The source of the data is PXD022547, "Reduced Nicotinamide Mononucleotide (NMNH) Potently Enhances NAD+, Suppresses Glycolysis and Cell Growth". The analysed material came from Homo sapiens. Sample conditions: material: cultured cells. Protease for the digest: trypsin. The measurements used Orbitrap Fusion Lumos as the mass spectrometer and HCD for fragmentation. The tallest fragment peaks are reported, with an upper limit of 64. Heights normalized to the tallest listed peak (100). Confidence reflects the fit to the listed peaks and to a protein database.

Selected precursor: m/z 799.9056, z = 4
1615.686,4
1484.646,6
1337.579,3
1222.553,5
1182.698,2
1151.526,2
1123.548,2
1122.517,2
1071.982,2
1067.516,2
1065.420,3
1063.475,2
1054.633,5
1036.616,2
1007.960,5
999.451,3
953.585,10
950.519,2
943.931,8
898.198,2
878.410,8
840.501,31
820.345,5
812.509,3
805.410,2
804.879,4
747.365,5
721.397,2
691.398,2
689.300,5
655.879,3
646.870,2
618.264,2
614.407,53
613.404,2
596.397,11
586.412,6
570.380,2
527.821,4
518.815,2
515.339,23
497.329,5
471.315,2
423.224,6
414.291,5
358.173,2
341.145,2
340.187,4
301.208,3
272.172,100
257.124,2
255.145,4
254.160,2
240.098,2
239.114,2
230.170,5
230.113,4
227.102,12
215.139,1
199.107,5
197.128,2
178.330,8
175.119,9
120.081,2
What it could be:
1. (+229.16)-ALTVPELTQQMFDAK(+229.16)NMMAAC(+57.02)DPR [very strong]
Modifications: a TMT 6/10/11-plex tag on the N-terminus, a TMT 6/10/11-plex tag on K15 and carbamidomethylation on C21
Chemical formula: C131[13C]8H228N34[15N]2O41S4
Theoretical neutral mass: 3195.5955 Da
Precursor error: -0.7 ppm
Intensity explained: 84%
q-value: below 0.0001
Neutral mass: 3195.593 Da
Order taken from the database: P5-E6, A14-K15, N16-M17, A20-D22
Peaks accounted for:
1615.686,4 ?
1484.646,6 ?
1337.579,3 ?
1222.553,5 ?
1182.698,2 b9
1151.526,2 ?
1123.548,2 ?
1122.517,2 y17++
1071.982,2 y16++
1067.516,2 ?
1065.420,3 y9
1063.475,2 y16-NH3++
1054.633,5 b8
1036.616,2 b8-H2O
1007.960,5 y15++
999.451,3 y15-NH3++
953.585,10 b7
950.519,2 ?
943.931,8 y14++
898.198,2 ?
878.410,8 y13++
840.501,31 b6
820.345,5 y7
812.509,3 a6
805.410,2 ?
804.879,4 y12++
747.365,5 y11++
721.397,2 ?
691.398,2 int FDAK(+229.16)
689.300,5 y6
655.879,3 ?
646.870,2 ?
618.264,2 y5
614.407,53 b4
613.404,2 ?
596.397,11 b4-H2O
586.412,6 a4
570.380,2 ?
527.821,4 ?
518.815,2 ?
515.339,23 b3
497.329,5 b3-H2O
471.315,2 ?
423.224,6 ?
414.291,5 b2
358.173,2 int TQQ
341.145,2 ?
340.187,4 int PEL
301.208,3 b1
272.172,100 y2
257.124,2 int QQ
255.145,4 y2-NH3
254.160,2 y2-H2O
240.098,2 ?
239.114,2 ?
230.170,5 intact tag
230.113,4 int TQ
227.102,12 int PE
215.139,1 int LT
199.107,5 int PE-CO
197.128,2 int VP
178.330,8 ?
175.119,9 y1
120.081,2 F immonium